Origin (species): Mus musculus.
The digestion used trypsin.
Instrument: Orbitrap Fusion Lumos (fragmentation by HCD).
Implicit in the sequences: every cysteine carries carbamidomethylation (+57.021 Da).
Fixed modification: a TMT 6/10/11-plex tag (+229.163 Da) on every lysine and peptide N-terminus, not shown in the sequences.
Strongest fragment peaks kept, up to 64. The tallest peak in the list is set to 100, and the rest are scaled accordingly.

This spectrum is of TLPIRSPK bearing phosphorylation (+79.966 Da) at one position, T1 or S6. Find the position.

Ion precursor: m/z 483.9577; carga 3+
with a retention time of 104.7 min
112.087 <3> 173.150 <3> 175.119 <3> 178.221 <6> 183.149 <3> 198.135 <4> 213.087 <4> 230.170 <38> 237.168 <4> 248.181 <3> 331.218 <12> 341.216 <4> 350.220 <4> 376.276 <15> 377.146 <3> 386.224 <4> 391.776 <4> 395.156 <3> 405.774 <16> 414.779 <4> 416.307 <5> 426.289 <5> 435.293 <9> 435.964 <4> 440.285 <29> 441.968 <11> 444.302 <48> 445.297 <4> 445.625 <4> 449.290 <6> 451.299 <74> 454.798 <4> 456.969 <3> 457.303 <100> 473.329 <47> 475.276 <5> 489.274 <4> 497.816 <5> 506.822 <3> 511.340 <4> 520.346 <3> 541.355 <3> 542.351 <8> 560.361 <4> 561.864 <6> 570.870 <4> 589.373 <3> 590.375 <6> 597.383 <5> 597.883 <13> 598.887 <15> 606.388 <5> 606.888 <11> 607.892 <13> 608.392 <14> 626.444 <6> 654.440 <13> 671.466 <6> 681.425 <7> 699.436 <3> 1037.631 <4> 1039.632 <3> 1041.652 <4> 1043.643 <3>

The peptide is TLPIRS(ph)PK, with the modification on S6. b5++ at 405.774, b2 at 444.302 and b4 at 654.440: consistent with S6, not with T1.

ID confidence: 99%
Fragment annotation: {"376.276": "y1", "473.329": "y2", "237.168": "y2++", "331.218": "b1", "444.302": "b2", "541.355": "b3", "654.440": "b4", "405.774": "b5++", "489.274": "b6++", "542.351": "y3-H3PO4", "454.798": "y6-H3PO4++", "511.340": "y7-H3PO4++", "426.289": "b2-H2O", "440.285": "b6-H3PO4++", "416.307": "a2", "626.444": "a4", "451.299": "precursor-H3PO4+++", "112.087": "immonium R-NH3", "230.170": "whole tag"}